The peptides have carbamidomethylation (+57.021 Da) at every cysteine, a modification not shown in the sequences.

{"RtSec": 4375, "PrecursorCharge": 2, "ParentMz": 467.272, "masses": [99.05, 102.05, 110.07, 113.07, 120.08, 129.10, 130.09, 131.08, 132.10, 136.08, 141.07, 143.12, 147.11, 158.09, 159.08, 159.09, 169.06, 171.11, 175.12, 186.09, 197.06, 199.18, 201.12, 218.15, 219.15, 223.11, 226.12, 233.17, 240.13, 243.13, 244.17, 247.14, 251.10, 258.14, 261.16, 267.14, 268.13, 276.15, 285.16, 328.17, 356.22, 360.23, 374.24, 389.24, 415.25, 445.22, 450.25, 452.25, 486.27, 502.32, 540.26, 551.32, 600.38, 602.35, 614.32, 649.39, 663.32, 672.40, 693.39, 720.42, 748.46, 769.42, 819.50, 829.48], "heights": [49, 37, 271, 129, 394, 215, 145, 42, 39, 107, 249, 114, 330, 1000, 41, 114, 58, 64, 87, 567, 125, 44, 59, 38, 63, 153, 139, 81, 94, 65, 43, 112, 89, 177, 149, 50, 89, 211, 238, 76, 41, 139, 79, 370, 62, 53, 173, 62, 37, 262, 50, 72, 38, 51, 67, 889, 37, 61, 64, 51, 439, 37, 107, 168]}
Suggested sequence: NAVFLLEK (0.99)
PTMs: none
Elemental formula: C44H72N10O12
Share of listed intensity explained: 68%
Matched peaks: {"a2": 158.09, "y5": 649.39, "b2": 186.09, "y6": 748.46, "F immonium": 120.08, "y3": 389.24, "y1": 147.11, "y4": 502.32, "b3": 285.16, "y1-H2O": 129.10, "y2": 276.15, "y2-H2O": 258.14, "FL internal": 261.16, "y1-NH3": 130.09, "VFL internal": 360.23, "AV-CO internal": 143.12, "VF internal": 247.14, "y7": 819.50, "b3-NH3": 268.13, "FL-CO internal": 233.17, "FLL internal": 374.24, "LE internal": 243.13, "AV internal": 171.11, "VF-CO internal": 219.15, "b2-NH3": 169.06, "b3-H2O": 267.14, "LLE internal": 356.22, "E immonium": 102.05, "b7-H2O": 769.42}

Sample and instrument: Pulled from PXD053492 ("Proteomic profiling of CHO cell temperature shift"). This sample is of Cricetulus griseus origin. The sample: strain: CHO-K1 (monoclonal antibody producing); material: cells; medium: SFM-II; treatment: 37 °C (no shift). Proteolysis: trypsin. Measured on Orbitrap Eclipse (HCD).